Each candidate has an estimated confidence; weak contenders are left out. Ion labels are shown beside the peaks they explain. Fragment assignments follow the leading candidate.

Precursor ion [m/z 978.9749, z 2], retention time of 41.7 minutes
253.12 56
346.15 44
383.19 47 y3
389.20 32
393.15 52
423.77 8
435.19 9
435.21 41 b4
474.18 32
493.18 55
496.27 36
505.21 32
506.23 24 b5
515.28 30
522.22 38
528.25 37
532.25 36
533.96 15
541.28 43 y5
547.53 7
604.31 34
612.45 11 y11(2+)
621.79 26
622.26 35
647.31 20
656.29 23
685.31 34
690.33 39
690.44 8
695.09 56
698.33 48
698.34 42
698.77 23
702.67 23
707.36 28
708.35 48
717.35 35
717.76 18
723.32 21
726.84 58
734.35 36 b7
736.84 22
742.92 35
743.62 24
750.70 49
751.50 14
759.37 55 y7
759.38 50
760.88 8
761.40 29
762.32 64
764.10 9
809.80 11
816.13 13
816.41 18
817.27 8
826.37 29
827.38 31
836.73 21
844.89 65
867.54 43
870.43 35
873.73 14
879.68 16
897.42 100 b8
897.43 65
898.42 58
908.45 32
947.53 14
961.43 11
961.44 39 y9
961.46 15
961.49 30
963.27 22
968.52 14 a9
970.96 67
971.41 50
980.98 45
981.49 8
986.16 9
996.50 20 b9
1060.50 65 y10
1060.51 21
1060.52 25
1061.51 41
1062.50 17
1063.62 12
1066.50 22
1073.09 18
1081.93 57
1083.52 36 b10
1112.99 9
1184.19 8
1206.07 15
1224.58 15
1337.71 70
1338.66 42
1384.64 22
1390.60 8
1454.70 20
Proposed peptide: LASYADLYVSDAFGTAHR
P(correct): 98%
Mods: none | Chemical formula: C88H129N23O28 | Precursor mass error: -1.3 ppm | Intensity explained: 17% | From protein: Phosphoglycerate kinase (PGKS, Q66PT2)

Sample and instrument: Species: Euglena gracilis. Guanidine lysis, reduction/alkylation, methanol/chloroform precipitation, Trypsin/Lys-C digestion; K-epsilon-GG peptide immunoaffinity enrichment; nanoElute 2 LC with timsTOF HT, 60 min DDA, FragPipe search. Digestion was done with trypsin. Fragments were measured at unit resolution, so match them within 0.5 m/z.